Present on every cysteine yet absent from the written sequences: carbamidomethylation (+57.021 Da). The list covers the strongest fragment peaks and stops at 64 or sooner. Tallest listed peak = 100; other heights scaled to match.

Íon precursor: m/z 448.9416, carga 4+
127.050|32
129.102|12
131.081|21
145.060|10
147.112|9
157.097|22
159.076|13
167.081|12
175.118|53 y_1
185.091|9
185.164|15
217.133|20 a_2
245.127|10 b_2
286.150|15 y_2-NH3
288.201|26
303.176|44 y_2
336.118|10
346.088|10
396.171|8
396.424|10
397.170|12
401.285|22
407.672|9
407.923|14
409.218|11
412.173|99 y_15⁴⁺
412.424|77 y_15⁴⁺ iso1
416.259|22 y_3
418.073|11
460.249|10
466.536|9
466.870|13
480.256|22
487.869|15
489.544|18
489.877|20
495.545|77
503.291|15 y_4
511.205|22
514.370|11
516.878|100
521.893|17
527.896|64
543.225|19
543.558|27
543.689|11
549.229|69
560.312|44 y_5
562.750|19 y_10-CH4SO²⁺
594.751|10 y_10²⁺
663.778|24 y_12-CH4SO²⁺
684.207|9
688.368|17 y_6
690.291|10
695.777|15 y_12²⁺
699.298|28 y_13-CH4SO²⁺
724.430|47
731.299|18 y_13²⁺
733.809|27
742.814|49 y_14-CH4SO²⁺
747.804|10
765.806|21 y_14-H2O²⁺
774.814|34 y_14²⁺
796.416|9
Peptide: FPSASDM[Oxidation]ESVQGSIQR + a calcium ion in place of two protons (+37.947 Da) (site open) (0.90)
Observed mass: 1791.737 Da

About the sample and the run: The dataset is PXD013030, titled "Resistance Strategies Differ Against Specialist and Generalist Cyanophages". Recorded for this sample: organism: Synechococcus; treatment: cyanophage infection. Cleavage enzyme: trypsin. Fragmentation: HCD; instrument: Q Exactive.